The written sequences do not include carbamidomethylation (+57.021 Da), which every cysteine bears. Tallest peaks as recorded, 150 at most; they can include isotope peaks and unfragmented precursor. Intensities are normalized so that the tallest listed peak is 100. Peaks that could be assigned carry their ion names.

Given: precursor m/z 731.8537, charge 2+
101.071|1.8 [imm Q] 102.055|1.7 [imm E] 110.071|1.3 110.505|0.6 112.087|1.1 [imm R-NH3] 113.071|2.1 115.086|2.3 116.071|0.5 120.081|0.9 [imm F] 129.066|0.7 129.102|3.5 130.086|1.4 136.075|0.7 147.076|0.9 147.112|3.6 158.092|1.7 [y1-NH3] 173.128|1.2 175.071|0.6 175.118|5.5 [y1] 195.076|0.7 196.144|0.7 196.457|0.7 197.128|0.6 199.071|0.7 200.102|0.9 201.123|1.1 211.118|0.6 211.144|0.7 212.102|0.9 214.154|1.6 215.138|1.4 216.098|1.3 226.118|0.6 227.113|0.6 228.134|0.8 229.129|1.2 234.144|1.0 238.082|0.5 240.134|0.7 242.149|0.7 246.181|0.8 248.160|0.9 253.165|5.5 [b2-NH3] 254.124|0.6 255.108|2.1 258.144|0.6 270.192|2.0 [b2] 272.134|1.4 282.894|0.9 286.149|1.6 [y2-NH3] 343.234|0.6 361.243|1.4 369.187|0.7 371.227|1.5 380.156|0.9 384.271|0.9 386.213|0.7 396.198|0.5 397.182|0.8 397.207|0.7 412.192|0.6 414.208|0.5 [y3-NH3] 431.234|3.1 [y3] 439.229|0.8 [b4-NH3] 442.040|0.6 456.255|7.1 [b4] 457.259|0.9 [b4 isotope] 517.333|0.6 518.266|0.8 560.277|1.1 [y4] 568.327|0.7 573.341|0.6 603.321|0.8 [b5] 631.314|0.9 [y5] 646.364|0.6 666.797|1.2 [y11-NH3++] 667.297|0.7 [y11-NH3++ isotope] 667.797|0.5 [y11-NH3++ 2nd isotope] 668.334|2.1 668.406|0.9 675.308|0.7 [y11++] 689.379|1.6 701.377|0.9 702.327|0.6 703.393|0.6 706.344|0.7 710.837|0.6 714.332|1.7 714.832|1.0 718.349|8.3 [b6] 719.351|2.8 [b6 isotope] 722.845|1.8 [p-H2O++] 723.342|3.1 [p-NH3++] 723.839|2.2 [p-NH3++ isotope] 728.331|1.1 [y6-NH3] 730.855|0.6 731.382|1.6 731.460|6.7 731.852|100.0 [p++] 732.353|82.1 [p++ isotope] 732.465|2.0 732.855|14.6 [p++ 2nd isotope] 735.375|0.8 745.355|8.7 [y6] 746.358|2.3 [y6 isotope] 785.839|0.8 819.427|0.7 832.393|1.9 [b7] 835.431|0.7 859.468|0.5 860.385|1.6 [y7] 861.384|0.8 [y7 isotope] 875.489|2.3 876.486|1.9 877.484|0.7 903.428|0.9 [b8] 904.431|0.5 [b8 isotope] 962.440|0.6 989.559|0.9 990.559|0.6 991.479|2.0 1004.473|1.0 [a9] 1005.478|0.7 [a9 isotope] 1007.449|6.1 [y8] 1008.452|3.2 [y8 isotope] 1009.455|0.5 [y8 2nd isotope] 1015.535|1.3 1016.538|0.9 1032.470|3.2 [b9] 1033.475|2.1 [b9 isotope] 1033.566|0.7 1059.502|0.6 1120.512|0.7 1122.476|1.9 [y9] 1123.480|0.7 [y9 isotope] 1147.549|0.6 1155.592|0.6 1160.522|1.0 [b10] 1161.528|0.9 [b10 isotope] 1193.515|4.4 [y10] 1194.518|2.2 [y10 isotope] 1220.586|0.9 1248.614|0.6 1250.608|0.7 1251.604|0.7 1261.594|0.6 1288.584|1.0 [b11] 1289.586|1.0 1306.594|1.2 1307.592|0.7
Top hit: LRADFDNAEQQR (prob. 99%)
Monoisotopic mass: 1461.6961 Da
Explained intensity: 74%
Bonds covered: 11 of 11
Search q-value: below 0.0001
Protein: Plectin b (LOC115567390, A0A671WSJ2)
Taxon: Sparus aurata
Neutral mass: 1461.693 Da
Probable second peptide in the scan: SQTGVGDLSTQNTR, charge 2, m/z 732.36; its peaks: b2 216.098, y4 518.266, y6 706.344, y7 819.427, y9 991.479, y12 1248.614, b13 1289.586

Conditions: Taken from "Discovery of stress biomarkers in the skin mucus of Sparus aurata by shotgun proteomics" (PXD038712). The biological material was derived from Sparus aurata. Sample conditions: material: skin mucus; treatment: hypoxia. The protease used was trypsin. The mass spectrometer was Q Exactive.